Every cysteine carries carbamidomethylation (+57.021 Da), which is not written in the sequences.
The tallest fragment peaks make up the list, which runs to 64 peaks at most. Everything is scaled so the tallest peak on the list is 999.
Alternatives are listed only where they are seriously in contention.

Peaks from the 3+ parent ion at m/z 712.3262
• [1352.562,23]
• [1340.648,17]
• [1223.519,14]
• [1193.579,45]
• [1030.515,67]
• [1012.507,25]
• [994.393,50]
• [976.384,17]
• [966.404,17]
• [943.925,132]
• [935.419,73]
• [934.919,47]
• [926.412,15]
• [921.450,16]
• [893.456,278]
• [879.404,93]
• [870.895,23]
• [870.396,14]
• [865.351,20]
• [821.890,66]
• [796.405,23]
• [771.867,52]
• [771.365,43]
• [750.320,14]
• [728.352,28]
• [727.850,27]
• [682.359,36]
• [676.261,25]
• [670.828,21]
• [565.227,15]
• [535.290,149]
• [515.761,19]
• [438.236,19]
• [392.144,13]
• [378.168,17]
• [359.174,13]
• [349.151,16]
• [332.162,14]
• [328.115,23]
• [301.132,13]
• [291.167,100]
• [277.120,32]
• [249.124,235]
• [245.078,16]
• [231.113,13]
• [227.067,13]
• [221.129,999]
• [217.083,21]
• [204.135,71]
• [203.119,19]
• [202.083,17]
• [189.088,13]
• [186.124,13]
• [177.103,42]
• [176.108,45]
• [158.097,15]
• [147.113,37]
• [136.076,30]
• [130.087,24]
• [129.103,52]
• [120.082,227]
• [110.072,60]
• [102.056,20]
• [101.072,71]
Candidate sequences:
- TFEDTSNFYHPNFPFSGK 99%
Elemental formula: C100H131N23O30 | Monoisotopic mass: 2133.9432 Da | Matched intensity: 88% | Bonds covered: 16 of 17 | Protein: Alpha-2-macroglobulin-like protein 1 (A2ML1, A8K2U0) | Location: 343-360 | Taxon: Homo sapiens | Precursor neutral mass: 2133.957 Da | Residues whose order the peaks leave open: T1-F2
Peak labels: 147.113 y1, 204.135 y2, 291.167 y3, 438.236 y4, 535.290 y5, 682.359 y6, 796.405 y7, 893.456 y8, 1030.515 y9, 515.761 y9^2, 1193.579 y10, 1340.648 y11, 670.828 y11^2, 727.850 y12^2, 771.365 y13^2, 821.890 y14^2, 879.404 y15^2, 943.925 y16^2, 249.124 b2, 378.168 b3, 129.103 y1-18, 130.087 y1-17, 186.124 y2-18, 1012.507 y9-18, 870.396 y15-18^2, 870.895 y15-17^2, 934.919 y16-18^2, 935.419 y16-17^2, 231.113 b2-18, 221.129 a2, 189.088 internal TS, 202.083 internal SN, 217.083 internal DT, 227.067 internal ED-18, 245.078 internal ED, 277.120 internal FE, 301.132 internal YH, 332.162 internal PFS, 349.151 internal SNF, 359.174 internal PNF, 392.144 internal FED, 102.056 imm E, 110.072 imm H, 120.082 imm F, 136.076 imm Y, 728.352 y12^2 M+1, 771.867 y13^2 M+1

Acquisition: In terms of species, the sample is from Homo sapiens. Sample details: material: saliva; clinical group: healthy; fraction: 8. Note that fragmentation was by HCD.